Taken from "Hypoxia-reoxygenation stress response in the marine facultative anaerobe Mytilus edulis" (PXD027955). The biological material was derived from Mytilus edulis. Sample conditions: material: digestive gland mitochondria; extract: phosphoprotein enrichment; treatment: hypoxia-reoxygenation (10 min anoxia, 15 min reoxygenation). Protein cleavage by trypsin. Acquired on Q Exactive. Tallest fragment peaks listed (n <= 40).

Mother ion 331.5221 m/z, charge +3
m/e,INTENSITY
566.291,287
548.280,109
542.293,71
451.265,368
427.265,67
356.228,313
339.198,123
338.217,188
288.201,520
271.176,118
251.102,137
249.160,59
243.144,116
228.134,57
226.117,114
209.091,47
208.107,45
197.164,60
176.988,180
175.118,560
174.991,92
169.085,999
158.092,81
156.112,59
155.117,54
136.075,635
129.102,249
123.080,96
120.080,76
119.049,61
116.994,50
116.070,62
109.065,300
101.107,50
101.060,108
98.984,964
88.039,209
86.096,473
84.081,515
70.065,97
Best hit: KNLADYLR (prob. 99%)
Theoretical neutral mass: 991.5451 Da
Precursor error: -0.6 ppm
Intensity explained: 57%
Cleavages seen: 6 of 7
Source protein: Proteasome subunit beta (MEDL_53670, A0A8S3UC60)
Residues: 86-93
Residues whose order the peaks leave open: K1-N2
Fragment matches:
175.118	y1
288.201	y2
451.265	y3
566.291	y4
243.144	b2
356.228	b3
427.265	b4
542.293	b5
158.092	y1-NH3
271.176	y2-NH3
548.280	y4-H2O
226.117	b2-NH3
338.217	b3-H2O
339.198	b3-NH3
101.107	a1
228.134	internal-NL
84.081	Imm-K-NH3
86.096	Imm-L/I
88.039	Imm-D
136.075	Imm-Y